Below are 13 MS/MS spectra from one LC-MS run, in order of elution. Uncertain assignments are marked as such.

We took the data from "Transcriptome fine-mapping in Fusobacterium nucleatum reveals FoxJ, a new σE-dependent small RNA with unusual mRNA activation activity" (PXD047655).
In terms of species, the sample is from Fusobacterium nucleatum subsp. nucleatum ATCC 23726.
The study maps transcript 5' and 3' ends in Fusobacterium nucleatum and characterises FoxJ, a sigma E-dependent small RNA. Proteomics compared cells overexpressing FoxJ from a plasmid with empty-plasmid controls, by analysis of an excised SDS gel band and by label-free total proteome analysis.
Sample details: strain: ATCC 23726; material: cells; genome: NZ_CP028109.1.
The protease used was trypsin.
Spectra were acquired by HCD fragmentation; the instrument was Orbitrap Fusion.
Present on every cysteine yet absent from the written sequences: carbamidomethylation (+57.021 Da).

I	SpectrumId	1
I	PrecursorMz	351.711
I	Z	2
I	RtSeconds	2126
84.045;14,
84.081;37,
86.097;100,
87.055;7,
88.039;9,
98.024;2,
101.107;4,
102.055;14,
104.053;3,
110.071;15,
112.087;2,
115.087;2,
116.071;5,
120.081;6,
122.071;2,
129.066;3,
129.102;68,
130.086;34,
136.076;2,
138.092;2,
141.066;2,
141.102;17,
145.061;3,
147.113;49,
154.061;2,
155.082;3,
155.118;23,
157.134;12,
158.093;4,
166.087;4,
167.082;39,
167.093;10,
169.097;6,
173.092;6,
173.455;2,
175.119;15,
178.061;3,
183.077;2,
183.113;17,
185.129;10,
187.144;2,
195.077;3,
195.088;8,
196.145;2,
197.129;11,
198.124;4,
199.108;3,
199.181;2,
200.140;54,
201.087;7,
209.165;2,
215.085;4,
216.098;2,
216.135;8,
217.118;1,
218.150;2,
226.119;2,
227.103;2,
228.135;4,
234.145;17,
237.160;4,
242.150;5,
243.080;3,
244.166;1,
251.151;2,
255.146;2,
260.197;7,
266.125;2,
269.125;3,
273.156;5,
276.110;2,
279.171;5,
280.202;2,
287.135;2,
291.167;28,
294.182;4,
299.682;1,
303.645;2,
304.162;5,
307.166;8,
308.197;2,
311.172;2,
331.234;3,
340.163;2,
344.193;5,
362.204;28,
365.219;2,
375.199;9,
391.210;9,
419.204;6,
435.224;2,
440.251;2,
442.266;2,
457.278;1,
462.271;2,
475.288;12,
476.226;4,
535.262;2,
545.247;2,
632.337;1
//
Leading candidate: NILAGSK, probability 80%; alternatively something else, probability 20%
What each peak is:
immonium L/I	86.097
y1-H2O+	129.102
a2+	200.140
y1+	147.113
immonium K-NH3	84.081
y1-NH3+	130.086
y3+	291.167
y4+	362.204
y2+	234.145
internal-LA-CO	157.134
y5+	475.288
internal-LA	185.129
y2-H2O+	216.135
a1+	87.055
y4-NH3++	173.092
internal-LAG	242.150
y3-H2O+	273.156
y4-H2O+	344.193
b2+	228.135
immonium K	101.107
internal-GS	145.061
internal-AG	129.066
internal-AGS	216.098
y5-H2O+	457.278
y2-NH3+	217.118

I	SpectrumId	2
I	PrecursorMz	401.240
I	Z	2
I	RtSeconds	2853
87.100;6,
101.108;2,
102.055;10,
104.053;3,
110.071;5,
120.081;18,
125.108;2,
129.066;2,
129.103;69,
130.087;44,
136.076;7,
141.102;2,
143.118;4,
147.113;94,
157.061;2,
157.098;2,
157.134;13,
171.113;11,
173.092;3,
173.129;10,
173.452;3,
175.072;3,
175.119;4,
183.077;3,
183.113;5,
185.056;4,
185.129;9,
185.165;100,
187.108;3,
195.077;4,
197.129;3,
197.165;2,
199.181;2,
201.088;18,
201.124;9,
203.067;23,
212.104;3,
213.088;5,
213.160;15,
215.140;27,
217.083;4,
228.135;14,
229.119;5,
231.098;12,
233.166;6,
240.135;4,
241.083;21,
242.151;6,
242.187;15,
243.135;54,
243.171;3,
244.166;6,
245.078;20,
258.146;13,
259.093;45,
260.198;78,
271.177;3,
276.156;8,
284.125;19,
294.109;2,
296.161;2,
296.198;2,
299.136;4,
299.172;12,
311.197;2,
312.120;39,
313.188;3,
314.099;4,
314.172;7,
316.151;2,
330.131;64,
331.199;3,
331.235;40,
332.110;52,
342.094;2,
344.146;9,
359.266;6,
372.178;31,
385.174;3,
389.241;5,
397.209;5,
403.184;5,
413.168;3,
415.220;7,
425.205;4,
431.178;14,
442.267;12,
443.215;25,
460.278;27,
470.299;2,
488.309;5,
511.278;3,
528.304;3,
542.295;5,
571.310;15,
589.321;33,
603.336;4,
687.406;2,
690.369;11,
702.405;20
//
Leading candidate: VLEEALK, probability 85%; alternatively something else, probability 15%
Chemical formula: C36H64N8O12
Share of listed intensity explained: 54%
What each peak is:
a2+	185.165
y1+	147.113
y2+	260.198
y1-H2O+	129.103
internal-EEA	330.131
y1-NH3+	130.087
y3+	331.235
internal-EEA-H2O	312.120
y5+	589.321
internal-LEE	372.178
y4+	460.278
internal-LEEA	443.215
y6+	702.405
y5-H2O+	571.310
b2+	213.160
y2-H2O+	242.187
y4-H2O+	442.267
immonium E	102.055
internal-EAL	314.172
y2-NH3+	243.171
immonium K	101.108
internal-EAL-H2O	296.161
Probably mixed in: LSDEVLK [z=2] - b2+ 201.124, b3+ 316.151, y3+ 359.266, y4+ 488.309, y5+ 603.336, y6+ 690.369

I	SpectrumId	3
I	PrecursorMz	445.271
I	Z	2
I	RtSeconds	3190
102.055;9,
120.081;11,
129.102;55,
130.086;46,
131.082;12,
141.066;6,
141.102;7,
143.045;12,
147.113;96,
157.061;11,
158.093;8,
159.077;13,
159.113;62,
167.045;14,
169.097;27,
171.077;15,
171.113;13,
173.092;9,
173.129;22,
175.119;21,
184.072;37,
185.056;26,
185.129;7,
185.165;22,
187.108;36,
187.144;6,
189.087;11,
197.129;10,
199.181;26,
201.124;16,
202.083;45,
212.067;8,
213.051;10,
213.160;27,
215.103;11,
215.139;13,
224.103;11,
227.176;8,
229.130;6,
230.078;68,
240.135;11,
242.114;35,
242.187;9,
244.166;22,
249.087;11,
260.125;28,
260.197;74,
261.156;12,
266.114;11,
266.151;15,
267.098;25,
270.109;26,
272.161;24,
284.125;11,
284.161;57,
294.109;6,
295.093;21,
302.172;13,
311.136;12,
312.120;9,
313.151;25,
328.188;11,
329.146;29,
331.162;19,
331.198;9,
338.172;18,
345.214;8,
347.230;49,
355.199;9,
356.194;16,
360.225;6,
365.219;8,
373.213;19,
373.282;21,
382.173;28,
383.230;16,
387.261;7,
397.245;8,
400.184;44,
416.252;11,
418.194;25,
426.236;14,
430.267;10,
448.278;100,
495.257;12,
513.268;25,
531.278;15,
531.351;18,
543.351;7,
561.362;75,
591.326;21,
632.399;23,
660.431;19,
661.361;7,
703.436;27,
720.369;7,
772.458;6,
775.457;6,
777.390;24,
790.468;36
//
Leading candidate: VSATSALIK, probability 98%
Chemical formula: C39H72N10O13
Share of listed intensity explained: 31%
Protein: Transcription termination factor Rho (rho, Q8RG42)
Position in protein: 384-392
Species: Fusobacterium nucleatum
What each peak is:
y1+	147.113
y2+	260.197
a2+	159.113
y1-H2O+	129.102
y1-NH3+	130.086
y8+	790.468
b2+	187.108
internal-SAT-H2O	242.114
internal-SAT	260.125
b2-H2O+	169.097
y7+	703.436
internal-SAL	272.161
y6+	632.399
y3+	373.282
internal-ATSA	331.162
y5+	531.351
b3-H2O+	240.135
y2-H2O+	242.187
y8-H2O+	772.458
Probably mixed in: NDVITSIK [z=2] - b2+ 230.078, b3+ 329.146, y3+ 347.230, y4+ 448.278, y5+ 561.362, y6+ 660.431, y7+ 775.457

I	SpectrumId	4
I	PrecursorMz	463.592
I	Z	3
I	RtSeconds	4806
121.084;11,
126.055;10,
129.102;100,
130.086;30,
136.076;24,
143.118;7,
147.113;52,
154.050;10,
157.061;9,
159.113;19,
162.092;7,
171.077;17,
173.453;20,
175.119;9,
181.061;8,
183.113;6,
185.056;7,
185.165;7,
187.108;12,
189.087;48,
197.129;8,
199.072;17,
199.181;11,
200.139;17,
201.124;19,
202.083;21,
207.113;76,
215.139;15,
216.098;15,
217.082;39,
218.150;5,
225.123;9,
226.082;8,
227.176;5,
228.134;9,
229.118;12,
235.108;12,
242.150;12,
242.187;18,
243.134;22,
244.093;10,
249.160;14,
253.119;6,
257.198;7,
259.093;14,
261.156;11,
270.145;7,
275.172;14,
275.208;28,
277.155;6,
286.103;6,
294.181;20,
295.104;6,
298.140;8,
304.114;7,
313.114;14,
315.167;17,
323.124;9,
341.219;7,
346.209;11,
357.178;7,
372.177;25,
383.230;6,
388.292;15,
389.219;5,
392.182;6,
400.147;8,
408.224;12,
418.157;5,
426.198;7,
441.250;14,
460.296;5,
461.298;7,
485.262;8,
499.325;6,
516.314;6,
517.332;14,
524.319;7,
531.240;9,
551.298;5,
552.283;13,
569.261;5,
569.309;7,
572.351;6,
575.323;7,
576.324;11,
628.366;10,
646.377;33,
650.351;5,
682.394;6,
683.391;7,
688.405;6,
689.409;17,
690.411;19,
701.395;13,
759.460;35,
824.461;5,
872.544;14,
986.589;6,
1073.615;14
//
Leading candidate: VSESNLLEELKK, probability 95%
Chemical formula: C60H105N15O22
Share of listed intensity explained: 34%
Protein: 4-hydroxy-3-methylbut-2-en-1-yl diphosphate synthase (flavodoxin) (ispG, Q8RG40)
Position in protein: 332-343
Species: Fusobacterium nucleatum
What each peak is:
y1-H2O+	129.102
y1+	147.113
y6+	759.460
y5+	646.377
y1-NH3+	130.086
y2+	275.208
internal-LEE	372.177
a2+	159.113
internal-SNL	315.167
y3+	388.292
y9+	1073.615
y7+	872.544
y4+	517.332
b2+	187.108
y5-H2O+	628.366
internal-LLEE	485.262
b3-H2O+	298.140
y2-H2O+	257.198
internal-NLL	341.219
internal-SES	304.114
y4-H2O+	499.325
y8+	986.589
internal-SES-H2O	286.103
internal-SESN	418.157

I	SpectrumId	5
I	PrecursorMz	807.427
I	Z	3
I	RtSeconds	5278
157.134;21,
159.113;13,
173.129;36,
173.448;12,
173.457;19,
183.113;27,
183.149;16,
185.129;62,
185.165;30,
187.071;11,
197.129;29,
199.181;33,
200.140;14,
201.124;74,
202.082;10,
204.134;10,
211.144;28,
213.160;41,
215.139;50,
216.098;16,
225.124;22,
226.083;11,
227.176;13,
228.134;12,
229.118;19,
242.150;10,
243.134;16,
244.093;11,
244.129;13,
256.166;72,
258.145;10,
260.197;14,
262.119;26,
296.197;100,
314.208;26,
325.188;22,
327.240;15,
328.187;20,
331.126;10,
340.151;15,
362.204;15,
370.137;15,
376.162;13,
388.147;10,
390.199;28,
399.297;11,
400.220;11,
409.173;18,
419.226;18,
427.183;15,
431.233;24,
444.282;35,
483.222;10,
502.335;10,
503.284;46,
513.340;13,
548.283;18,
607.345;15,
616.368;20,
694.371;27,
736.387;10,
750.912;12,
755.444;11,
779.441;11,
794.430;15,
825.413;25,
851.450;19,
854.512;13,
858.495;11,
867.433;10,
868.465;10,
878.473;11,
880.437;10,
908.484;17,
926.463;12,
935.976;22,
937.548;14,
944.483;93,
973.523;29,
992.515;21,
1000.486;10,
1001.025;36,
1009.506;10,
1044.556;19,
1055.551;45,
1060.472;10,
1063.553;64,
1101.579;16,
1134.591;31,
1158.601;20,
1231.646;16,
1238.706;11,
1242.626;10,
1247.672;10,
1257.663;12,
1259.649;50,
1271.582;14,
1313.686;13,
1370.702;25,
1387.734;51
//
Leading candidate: unassigned

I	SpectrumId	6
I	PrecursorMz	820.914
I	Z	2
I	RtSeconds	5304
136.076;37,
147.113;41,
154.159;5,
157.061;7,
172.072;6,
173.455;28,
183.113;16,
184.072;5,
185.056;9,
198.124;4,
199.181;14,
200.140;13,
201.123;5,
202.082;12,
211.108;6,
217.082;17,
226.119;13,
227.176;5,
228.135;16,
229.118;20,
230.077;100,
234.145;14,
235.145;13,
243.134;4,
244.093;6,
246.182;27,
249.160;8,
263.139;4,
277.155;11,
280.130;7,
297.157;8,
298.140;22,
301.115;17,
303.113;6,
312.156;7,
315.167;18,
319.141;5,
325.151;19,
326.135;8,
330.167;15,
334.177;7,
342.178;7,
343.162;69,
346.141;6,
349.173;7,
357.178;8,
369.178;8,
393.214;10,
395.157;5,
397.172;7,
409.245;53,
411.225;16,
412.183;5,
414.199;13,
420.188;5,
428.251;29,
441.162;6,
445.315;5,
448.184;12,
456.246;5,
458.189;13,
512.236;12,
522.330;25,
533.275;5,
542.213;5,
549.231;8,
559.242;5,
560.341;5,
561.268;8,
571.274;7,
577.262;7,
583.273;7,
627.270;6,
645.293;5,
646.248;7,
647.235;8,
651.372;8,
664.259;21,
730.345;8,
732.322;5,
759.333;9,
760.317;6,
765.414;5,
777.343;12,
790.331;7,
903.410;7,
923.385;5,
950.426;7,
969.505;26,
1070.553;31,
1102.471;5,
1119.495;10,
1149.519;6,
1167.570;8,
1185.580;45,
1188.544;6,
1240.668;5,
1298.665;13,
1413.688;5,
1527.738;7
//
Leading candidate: NDIISEYVLSCLSK, probability 80%; alternatively something else, probability 20%
What each peak is:
b2+	230.077
b3+	343.162
y10+	1185.580
y1+	147.113
immonium Y	136.076
a4+	428.251
y8+	969.505
b3-H2O+	325.151
a3+	315.167
internal-ISE	330.167
y2+	234.145
y11+	1298.665
internal-SCLS	448.184
a2+	202.082
b3-NH3+	326.135
y10-H2O+	1167.570
internal-ISE-H2O	312.156
y5-NH3+	577.262
b4+	456.246

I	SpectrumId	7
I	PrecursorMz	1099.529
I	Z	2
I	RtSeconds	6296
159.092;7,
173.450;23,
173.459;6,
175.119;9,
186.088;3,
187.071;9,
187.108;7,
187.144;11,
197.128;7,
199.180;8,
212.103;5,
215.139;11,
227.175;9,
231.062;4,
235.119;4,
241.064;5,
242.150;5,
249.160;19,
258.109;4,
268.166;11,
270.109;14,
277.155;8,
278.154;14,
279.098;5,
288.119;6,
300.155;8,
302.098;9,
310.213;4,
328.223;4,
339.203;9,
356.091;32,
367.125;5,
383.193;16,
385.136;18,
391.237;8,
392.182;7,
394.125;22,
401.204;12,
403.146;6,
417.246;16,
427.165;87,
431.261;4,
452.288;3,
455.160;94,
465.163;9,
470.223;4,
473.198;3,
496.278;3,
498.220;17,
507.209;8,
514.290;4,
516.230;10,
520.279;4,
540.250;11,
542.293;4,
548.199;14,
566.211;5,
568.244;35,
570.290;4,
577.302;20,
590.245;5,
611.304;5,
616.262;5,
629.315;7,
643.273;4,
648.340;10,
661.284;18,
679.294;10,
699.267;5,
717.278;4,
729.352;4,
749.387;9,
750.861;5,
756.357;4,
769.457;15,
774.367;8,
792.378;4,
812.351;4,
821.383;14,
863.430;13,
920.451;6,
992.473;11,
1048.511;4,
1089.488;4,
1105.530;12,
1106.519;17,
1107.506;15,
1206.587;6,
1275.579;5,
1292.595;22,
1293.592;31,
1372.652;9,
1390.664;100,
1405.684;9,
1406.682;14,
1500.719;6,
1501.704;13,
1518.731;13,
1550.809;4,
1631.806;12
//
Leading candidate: unassigned
Several fragments fit a peptide of similar m/z: IYDDATLIWNENTAGEIMK [z=2] - b2+ 277.155, y2+ 278.154, y3+ 391.237, b3+ 392.182, b4+ 507.209, y4+ 520.279, y5+ 577.302, y6+ 648.340, b6+ 679.294, y7+ 749.387, b7+ 792.378, y8+ 863.430, y9+ 992.473, y10+ 1106.519, y11+ 1292.595, y12+ 1405.684

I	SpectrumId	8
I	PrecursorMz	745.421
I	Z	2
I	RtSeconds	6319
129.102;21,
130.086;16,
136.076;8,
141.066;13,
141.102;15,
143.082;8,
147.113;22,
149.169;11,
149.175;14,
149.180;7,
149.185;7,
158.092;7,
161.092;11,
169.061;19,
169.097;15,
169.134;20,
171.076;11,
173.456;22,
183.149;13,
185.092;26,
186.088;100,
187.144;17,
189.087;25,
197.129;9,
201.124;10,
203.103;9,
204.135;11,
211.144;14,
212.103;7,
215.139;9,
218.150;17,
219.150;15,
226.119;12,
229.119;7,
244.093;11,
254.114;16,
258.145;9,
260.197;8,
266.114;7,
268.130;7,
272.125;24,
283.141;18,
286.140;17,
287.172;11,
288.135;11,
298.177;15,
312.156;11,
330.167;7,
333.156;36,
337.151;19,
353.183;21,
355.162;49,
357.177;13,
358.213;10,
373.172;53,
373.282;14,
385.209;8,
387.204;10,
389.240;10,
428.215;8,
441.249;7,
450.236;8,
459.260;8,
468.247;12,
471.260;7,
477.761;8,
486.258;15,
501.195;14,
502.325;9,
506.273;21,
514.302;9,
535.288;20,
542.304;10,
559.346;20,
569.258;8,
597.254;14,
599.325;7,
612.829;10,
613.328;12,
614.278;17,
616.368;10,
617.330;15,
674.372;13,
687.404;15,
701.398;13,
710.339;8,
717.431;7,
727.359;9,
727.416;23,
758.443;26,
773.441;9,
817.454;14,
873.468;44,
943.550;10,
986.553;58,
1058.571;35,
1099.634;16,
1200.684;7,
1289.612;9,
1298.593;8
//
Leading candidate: not identified
Several fragments fit a peptide of similar m/z: STTTILDAANELIK [z=2] - y1+ 147.113, b2+ 189.087, y2+ 260.197, y3+ 373.282, y4+ 502.325, y5+ 616.368, y6+ 687.404, y7+ 758.443, y8+ 873.468, y9+ 986.553, y10+ 1099.634, y11+ 1200.684

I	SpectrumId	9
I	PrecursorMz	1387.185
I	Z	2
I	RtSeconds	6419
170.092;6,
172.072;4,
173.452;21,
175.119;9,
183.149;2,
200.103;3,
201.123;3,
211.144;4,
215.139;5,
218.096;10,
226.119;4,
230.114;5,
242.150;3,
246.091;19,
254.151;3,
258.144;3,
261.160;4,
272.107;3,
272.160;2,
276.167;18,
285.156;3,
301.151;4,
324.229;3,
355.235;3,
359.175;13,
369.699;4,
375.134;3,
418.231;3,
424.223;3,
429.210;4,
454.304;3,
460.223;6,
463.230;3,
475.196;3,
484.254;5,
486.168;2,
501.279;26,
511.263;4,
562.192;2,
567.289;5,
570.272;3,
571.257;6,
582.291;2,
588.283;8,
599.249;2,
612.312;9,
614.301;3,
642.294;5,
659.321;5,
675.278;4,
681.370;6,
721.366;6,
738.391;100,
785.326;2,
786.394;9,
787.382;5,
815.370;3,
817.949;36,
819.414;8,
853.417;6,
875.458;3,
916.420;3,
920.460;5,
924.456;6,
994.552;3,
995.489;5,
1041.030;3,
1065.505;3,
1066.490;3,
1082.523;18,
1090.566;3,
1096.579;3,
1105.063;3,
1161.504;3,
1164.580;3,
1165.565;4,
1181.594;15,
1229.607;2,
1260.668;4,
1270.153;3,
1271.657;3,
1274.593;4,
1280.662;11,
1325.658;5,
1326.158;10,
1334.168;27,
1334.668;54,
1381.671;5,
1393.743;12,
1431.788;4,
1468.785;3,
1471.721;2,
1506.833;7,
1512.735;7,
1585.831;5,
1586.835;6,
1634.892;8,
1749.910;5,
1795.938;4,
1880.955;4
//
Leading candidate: no confident match

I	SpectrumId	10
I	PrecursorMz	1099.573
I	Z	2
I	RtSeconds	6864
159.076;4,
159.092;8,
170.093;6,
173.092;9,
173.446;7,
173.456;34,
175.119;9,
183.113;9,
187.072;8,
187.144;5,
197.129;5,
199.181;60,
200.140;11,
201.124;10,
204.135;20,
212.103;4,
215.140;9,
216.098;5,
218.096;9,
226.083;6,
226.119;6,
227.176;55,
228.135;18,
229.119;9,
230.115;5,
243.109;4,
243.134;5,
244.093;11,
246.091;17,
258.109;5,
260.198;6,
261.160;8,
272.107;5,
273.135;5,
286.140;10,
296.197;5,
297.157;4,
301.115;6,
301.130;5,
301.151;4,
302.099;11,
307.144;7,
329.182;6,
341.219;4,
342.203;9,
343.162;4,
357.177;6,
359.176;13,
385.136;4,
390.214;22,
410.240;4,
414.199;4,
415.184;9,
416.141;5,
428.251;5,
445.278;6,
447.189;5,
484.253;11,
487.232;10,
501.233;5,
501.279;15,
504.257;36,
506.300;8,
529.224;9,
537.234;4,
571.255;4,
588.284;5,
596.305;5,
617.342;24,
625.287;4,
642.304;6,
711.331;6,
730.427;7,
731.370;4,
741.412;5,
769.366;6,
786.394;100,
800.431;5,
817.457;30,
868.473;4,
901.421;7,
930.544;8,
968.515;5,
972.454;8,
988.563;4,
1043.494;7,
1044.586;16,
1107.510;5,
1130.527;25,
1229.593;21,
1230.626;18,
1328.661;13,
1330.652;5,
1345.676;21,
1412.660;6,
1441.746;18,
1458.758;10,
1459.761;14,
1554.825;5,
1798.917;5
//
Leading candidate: no reliable match

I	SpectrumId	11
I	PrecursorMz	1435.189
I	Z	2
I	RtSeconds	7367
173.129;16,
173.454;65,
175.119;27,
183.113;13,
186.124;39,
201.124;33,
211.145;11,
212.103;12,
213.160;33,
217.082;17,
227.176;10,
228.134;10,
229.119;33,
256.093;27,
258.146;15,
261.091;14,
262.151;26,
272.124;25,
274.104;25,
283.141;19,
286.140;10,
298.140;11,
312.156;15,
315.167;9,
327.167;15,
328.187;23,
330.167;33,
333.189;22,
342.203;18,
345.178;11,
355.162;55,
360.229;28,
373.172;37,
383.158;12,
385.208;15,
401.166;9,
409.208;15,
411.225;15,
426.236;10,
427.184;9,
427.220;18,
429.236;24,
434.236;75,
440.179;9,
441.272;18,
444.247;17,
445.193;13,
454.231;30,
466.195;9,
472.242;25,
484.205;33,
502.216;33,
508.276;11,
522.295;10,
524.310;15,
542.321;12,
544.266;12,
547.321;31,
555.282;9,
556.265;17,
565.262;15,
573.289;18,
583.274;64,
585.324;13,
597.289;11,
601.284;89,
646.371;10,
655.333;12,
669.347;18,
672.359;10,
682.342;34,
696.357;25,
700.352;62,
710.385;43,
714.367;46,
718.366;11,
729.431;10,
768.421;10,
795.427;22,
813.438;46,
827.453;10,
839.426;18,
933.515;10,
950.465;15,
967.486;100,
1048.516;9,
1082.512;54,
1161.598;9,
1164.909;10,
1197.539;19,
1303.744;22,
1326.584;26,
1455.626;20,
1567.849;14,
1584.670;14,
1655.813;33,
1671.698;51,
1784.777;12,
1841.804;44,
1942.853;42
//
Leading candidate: unknown
Several fragments fit a peptide of similar m/z: VGDTVEVLITGLSEEEDDQEYITASR [z=2] - y1+ 175.119, y2+ 262.151, b3+ 272.124, y3+ 333.189, b4+ 373.172, y4+ 434.236, b5+ 472.242, y5+ 547.321, b6+ 601.284, b7+ 700.352, y6+ 710.385, b8+ 813.438, y7+ 839.426, y8+ 967.486, y9+ 1082.512, y10+ 1197.539, y11+ 1326.584, y12+ 1455.626, y13+ 1584.670, y14+ 1671.698, y15+ 1784.777, y16+ 1841.804, y17+ 1942.853

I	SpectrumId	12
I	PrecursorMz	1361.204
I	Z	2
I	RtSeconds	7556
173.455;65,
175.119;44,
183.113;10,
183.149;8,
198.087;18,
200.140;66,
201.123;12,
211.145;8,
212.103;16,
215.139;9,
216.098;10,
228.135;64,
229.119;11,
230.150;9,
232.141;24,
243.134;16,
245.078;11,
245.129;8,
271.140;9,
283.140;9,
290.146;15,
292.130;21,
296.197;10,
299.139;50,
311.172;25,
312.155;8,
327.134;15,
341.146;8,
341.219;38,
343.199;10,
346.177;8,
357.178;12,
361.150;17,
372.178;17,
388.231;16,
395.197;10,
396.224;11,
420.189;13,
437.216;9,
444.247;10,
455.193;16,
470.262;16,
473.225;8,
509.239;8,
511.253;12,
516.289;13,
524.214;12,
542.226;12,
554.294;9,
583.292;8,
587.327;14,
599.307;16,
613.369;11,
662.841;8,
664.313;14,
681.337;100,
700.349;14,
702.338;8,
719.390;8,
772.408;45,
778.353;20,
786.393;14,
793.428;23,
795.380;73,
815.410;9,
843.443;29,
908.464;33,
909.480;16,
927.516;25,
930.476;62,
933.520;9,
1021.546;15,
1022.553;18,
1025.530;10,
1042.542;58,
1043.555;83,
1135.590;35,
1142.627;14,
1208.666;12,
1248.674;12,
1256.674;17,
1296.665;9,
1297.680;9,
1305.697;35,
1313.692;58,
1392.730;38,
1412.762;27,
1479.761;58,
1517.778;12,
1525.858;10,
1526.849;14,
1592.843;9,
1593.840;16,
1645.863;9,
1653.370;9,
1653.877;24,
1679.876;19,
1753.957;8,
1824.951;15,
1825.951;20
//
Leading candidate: unassigned

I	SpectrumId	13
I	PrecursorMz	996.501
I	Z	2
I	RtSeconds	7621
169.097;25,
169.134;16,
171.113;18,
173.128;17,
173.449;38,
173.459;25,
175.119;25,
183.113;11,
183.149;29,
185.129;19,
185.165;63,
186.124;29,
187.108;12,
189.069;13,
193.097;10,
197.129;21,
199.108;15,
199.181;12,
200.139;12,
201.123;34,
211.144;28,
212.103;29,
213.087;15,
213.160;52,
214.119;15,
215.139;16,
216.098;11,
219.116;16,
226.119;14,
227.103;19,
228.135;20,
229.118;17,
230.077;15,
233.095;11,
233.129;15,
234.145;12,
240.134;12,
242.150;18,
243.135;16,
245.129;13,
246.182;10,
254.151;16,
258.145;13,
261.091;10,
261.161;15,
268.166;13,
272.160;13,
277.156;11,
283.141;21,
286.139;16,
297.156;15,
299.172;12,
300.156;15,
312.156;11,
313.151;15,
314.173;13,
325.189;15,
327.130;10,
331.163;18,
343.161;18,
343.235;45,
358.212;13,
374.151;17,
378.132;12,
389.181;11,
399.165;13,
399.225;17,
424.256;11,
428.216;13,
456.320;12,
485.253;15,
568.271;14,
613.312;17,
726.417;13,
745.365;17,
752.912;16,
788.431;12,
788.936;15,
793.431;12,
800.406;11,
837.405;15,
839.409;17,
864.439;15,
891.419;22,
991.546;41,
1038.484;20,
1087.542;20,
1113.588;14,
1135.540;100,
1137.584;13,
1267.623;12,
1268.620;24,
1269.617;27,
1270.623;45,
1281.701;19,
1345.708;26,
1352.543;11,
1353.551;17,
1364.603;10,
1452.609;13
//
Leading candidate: unknown